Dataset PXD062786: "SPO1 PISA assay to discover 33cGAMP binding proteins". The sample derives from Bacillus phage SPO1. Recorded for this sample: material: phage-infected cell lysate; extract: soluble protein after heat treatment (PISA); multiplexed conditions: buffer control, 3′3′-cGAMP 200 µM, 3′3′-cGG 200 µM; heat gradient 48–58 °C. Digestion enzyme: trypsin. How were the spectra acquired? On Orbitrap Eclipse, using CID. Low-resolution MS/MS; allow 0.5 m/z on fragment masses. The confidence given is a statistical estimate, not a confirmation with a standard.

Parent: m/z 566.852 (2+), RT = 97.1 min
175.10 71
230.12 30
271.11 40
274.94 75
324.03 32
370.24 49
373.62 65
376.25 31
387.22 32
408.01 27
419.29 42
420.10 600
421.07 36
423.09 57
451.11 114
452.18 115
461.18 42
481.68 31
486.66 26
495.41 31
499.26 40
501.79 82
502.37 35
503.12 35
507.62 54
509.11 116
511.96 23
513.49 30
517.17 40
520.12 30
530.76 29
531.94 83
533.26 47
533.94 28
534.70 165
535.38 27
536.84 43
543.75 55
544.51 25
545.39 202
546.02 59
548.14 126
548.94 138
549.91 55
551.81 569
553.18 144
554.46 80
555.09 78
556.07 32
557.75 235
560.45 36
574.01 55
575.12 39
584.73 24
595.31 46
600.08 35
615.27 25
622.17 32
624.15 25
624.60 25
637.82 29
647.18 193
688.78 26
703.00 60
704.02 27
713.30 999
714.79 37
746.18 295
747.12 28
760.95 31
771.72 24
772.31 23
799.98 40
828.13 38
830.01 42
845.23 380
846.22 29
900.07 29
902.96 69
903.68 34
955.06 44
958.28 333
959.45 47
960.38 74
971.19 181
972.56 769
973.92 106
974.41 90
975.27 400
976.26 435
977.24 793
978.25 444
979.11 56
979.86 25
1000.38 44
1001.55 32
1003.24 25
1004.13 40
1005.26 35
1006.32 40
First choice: [TMTpro]-DLNVVIR, probability 98%
Modified residues: a TMTpro tag on the N-terminus | Elemental formula: C44[13C]7H90N12[15N]2O14 | Calculated monoisotopic mass: 1131.6936 Da | Bonds covered: 6 of 6 | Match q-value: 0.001 | Order not fixed by the main ion series: none
Matched peaks: y3 387.22 | b1 420.10 | b1 isotope 421.07 | b2 533.26 | p-H2O++ 557.75 | b3 647.18 | y6 713.30 | b4 746.18 | b4 isotope 747.12 | b5 845.23 | b5 isotope 846.22 | b6 958.28 | b6 isotope 959.45